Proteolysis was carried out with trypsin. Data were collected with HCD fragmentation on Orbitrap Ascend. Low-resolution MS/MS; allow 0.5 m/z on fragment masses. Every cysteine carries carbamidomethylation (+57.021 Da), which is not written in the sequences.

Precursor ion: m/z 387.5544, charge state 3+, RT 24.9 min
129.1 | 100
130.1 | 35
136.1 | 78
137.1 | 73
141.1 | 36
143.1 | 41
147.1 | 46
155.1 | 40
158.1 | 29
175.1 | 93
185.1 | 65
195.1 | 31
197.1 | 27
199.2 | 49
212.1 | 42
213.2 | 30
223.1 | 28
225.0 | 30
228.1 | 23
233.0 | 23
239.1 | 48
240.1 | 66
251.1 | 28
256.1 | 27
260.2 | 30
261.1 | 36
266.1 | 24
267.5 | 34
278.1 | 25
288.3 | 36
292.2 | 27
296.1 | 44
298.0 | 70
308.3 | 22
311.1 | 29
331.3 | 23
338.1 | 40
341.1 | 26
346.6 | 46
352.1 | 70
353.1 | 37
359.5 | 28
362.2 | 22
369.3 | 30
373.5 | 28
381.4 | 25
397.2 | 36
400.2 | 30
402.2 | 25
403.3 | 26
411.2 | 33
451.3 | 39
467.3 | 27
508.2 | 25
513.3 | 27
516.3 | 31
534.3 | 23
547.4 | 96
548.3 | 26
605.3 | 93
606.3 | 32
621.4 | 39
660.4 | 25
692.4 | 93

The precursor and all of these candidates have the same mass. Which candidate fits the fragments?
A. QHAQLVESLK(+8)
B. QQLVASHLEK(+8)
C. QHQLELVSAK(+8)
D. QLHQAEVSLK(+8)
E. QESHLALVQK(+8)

Pick B, QQLVASHLEK(+8).

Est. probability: 99%
Explained peaks: 155.1: y1, 397.2: y3, 534.3: y4, 621.4: y5, 311.1: y5++, 692.4: y6, 346.6: y6++, 266.1: y2-H2O